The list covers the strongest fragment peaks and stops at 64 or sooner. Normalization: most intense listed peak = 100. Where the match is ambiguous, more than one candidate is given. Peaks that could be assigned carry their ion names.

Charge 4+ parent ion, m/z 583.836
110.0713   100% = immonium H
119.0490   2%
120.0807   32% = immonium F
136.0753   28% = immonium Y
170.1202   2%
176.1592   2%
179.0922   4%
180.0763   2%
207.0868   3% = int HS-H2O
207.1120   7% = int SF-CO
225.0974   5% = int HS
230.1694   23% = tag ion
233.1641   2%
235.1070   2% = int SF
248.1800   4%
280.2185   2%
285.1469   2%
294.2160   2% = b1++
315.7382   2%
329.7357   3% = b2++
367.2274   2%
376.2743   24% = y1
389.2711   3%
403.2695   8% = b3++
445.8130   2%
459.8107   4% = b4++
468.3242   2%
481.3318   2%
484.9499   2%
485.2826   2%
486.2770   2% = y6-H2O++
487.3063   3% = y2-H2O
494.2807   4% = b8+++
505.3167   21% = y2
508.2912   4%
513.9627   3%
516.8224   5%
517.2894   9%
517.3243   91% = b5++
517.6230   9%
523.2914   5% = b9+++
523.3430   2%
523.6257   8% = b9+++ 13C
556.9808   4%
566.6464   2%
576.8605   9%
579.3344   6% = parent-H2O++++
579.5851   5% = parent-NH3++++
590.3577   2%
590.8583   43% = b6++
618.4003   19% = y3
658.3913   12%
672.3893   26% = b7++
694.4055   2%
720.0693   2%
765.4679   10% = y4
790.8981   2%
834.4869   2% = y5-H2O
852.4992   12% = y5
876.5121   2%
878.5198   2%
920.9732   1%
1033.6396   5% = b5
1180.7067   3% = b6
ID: (+229.16)-K(+229.16)AFLDFYHSFLEK(+229.16)
Posterior probability: 99%
Modifications: a TMT 6/10/11-plex tag on the N-terminus, a TMT 6/10/11-plex tag on K1 and a TMT 6/10/11-plex tag on K13
Elemental formula: C105[13C]12H173N20[15N]3O26
Calculated monoisotopic mass: 2331.3236 Da
Bonds covered: 12 of 12
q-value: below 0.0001
Source protein: Rho guanine nucleotide exchange factor 1 (Arhgef1, Q61210)
Position in protein: 92-104
Protein's organism: Mus musculus

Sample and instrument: Species: Mus musculus. Sample conditions: material: CD4+ T cell blasts; extract: streptavidin affinity purification; mixed: p110δ-AviTag vs control pull-down, unstimulated vs TCR-stimulated. For digestion, trypsin was used. Fragment spectra were generated by HCD and measured on Q Exactive Plus.